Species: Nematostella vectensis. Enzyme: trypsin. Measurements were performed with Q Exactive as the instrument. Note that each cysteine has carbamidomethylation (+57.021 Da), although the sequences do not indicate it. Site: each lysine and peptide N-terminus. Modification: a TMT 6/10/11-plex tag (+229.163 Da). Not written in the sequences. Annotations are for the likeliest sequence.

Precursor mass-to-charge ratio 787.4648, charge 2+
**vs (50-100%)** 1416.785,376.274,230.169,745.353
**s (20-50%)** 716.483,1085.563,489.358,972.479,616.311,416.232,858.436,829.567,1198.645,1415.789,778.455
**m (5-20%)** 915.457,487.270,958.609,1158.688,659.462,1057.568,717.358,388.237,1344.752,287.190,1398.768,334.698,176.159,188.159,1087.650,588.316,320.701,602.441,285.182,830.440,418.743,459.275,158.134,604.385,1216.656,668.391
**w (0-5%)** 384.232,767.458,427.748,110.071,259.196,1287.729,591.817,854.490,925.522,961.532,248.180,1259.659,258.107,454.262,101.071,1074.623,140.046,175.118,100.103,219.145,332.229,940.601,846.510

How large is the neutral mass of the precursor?
1572.915 Da, from (m/z − 1.00728) × 2.

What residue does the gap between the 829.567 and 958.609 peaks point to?
The peaks are 129.042 apart, matching glutamate (E) with residue mass 129.043.

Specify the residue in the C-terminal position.
Lysine, K.

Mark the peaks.
376.274 is y1; 489.358 is y2; 602.441 is y3; 659.462 is y4; 716.483 is y5; 829.567 is y6; 958.609 is y7; 1087.650 is y8; 1158.688 is y9; 1287.729 is y10; 287.190 is b1; 416.232 is b2; 487.270 is b3; 616.311 is b4; 745.353 is b5; 858.436 is b6; 915.457 is b7; 972.479 is b8; 1085.563 is b9; 1198.645 is b10; 940.601 is y7-H2O; 259.196 is a1; 388.237 is a2; 459.275 is a3; 588.316 is a4; 717.358 is a5; 830.440 is a6; 1057.568 is a9; 778.455 is prec-H2O++; 230.169 is cleaved tag

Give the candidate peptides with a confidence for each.
GEAEELGGLIK [secure]